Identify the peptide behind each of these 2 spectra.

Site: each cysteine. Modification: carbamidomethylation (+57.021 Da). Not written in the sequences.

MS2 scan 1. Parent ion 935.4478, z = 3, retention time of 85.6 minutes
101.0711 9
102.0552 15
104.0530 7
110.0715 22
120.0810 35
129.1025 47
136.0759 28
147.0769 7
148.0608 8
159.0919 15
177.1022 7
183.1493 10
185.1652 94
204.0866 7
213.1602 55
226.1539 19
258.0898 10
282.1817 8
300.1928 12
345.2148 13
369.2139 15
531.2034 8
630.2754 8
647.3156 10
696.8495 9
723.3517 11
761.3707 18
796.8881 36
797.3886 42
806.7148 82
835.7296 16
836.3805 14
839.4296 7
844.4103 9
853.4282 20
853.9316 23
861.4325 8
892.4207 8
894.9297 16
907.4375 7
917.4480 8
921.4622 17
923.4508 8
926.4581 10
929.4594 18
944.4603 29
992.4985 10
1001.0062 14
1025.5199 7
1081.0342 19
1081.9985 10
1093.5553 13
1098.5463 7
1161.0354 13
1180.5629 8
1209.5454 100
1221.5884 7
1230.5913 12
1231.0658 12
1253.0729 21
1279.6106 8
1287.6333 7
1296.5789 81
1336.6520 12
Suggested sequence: LVSSPCCIVTSTYGWTANMERIMK (0.99)
Calculated mass: 2803.3165 Da | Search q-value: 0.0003 | Source protein: Heat shock protein HSP 90-beta (HSP90AB1, P08238) | Order not fixed by the main ion series: L1-V2, S11-Y13, N18-K24
What each peak is:
921.46: y(7)
992.50: y(8) +A
1093.56: y(9) +T
1279.61: y(10) +W
1336.65: y(11) +G
844.41: y(14)++ +STY
894.93: y(15)++ +T
944.46: y(16)++ +V
1001.01: y(17)++ +I
1081.03: y(18)++ +C
1161.04: y(19)++ +C
1209.55: y(20)++ +P
1253.07: y(21)++ +S
1296.58: y(22)++ +S
213.16: b(2) +LV
300.19: b(3) +S
129.10: y(1)-H2O
282.18: b(3)-H2O
369.21: b(4)-H2O
185.17: a(2)
929.46: prec-H2O+++
258.09: internal PC
531.20: internal PCCI
630.28: internal PCCIV
102.06: imm. E
104.05: imm. M
136.08: imm. Y
159.09: imm. W

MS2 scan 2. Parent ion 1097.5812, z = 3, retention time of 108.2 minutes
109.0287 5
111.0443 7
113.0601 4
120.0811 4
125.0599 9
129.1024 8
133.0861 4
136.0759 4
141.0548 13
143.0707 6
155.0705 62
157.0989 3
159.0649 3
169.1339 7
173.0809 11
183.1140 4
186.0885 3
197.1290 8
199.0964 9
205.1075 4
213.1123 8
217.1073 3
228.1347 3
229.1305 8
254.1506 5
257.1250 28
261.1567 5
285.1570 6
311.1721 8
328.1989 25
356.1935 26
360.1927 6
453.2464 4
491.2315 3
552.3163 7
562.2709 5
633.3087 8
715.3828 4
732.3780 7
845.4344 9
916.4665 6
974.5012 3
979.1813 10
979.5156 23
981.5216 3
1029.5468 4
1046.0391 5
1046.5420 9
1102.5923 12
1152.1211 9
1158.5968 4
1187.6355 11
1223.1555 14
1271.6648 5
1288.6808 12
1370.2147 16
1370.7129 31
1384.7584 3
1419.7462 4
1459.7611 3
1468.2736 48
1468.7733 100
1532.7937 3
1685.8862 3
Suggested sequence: VGAGAPVYMAAVLEYLTAEILELAGNAARDNK (0.99)
Calculated mass: 3289.7017 Da | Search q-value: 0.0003 | Order not fixed by the main ion series: V1-G2, Y15-L16, T17-E19, G25-D30, N31-K32
What each peak is:
261.16: y(2) +NK
845.43: y(8)
916.47: y(9) +A
1029.55: y(10) +L
1158.60: y(11) +E
1271.66: y(12) +L
1384.76: y(13) +I
1685.89: y(16) +TAE
981.52: y(18)++ +YL
1046.04: y(19)++ +E
1102.59: y(20)++ +L
1152.12: y(21)++ +V
1187.64: y(22)++ +A
1223.16: y(23)++ +A
1288.68: y(24)++ +M
1370.21: y(25)++ +Y
1419.75: y(26)++ +V
1468.27: y(27)++ +P
157.10: b(2) +VG
228.13: b(3) +A
285.16: b(4) +G
356.19: b(5) +A
453.25: b(6) +P
552.32: b(7) +V
715.38: b(8) +Y
1459.76: y(27)-NH3++
129.10: a(2)
328.20: a(5)
186.09: internal GAG
257.13: internal NAA
360.19: internal PVY
491.23: internal PVYM
562.27: internal PVYMA
633.31: internal PVYMAA
136.08: imm. Y
1046.54: y(19)++ isotope
1370.71: y(25)++ isotope
1468.77: y(27)++ isotope

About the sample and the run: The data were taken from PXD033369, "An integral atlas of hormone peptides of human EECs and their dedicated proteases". Species of origin: Homo sapiens. Lysates: urea lysis, methanol/chloroform peptide extraction; supernatants acidified. Reduction/alkylation, Oasis HLB SPE. Nano-LC C18 (Poroshell 50 cm), 95 min gradient, Orbitrap Exploris 480 DDA, stepped HCD. Recorded for this sample: genotype: wild type. Digest: trypsin. MS instrument: Orbitrap Exploris 480.